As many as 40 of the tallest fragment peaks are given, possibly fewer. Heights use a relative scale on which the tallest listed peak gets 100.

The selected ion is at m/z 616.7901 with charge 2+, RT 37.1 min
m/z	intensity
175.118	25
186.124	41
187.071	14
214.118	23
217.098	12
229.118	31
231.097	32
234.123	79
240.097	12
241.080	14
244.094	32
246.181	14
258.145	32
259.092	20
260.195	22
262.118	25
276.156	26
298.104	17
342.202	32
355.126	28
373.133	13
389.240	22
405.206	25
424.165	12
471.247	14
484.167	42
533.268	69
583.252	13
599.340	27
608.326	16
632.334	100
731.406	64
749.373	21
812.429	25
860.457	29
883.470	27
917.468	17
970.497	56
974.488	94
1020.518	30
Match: EEGGEVVQETR - secure
PTMs: none | Precursor mass error: -2.0 ppm | Share of listed intensity explained: 53% | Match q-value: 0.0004 | Taxon: Aquifex aeolicus | Neutral mass: 1231.566 Da | Termini: one end was not made by the enzyme | Order not shown by the fragments: E9-T10
Fragment assignments:
175.118	25	y1
186.124	41	?
187.071	14	internal-EG
214.118	23	?
217.098	12	?
229.118	31	internal-EV
231.097	32	a2
234.123	79	?
240.097	12	?
241.080	14	b2-H2O
244.094	32	internal-EGG
246.181	14	?
258.145	32	?
259.092	20	b2
260.195	22	?
262.118	25	?
276.156	26	?
298.104	17	b3-H2O
342.202	32	?
355.126	28	b4-H2O
373.133	13	b4
389.240	22	?
405.206	25	y3
424.165	12	?
471.247	14	?
484.167	42	b5-H2O
533.268	69	y4
583.252	13	?
599.340	27	?
608.326	16	?
632.334	100	y5
731.406	64	y6
749.373	21	?
812.429	25	?
860.457	29	y7
883.470	27	?
917.468	17	y8
970.497	56	?
974.488	94	y9
1020.518	30	?

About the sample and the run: The specimen is from Aquifex aeolicus. Conditions of this sample: strain: VF5; material: cells; medium: SME mineral medium with thiosulfate under H2/CO2; time: late exponential phase; extract: total protein extract (5% SDS), S-Trap digestion. Enzymatic digestion was performed using trypsin. Tandem mass spectra were obtained on Q Exactive by means of HCD fragmentation.